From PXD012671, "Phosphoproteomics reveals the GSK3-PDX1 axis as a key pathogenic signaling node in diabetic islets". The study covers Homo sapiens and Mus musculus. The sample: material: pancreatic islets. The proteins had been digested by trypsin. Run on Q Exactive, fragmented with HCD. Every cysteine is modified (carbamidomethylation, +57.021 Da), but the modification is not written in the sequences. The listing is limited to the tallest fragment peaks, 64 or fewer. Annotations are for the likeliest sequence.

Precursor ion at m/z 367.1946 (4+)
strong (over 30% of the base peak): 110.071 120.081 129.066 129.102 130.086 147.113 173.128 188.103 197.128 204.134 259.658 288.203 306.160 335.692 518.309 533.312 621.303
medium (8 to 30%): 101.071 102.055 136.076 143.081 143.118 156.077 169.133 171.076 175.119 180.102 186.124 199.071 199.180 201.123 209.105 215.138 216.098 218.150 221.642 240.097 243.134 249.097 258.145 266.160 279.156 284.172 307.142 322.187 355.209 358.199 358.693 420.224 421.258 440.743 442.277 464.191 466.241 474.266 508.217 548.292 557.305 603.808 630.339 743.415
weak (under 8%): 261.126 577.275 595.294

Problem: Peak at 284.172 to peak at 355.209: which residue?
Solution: For a gap of 71.037, the match is alanine (A), with residue mass 71.037.

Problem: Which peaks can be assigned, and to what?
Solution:
- immonium Q, 101.07
- immonium E, 102.06
- immonium H, 110.07
- immonium F, 120.08
- y1-H2O, 129.10
- y1-NH3, 130.09
- y1, 147.11
- a2, 215.14
- b2, 243.13
- y2-H2O, 266.16
- y2, 284.17
- y3, 355.21
- y7++, 440.74
- y4-NH3, 466.24
- y9++, 548.29
- y10-NH3++, 603.81
- y5, 630.34
- y6, 743.42

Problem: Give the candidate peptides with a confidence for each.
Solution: IEQSQHLFQAHK
Estimated confidence: 99%

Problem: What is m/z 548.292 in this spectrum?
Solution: m/z 548.292 is y9++: the last 9 residues (SQHLFQAHK), charge 2+.

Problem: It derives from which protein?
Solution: Arfaptin-1 (ARFIP1, P53367, Homo sapiens), residues 290 to 301.

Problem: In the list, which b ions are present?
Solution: b2.

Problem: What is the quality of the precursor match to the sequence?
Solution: The deviation from the calculated m/z of 367.1941 is +1.3 ppm.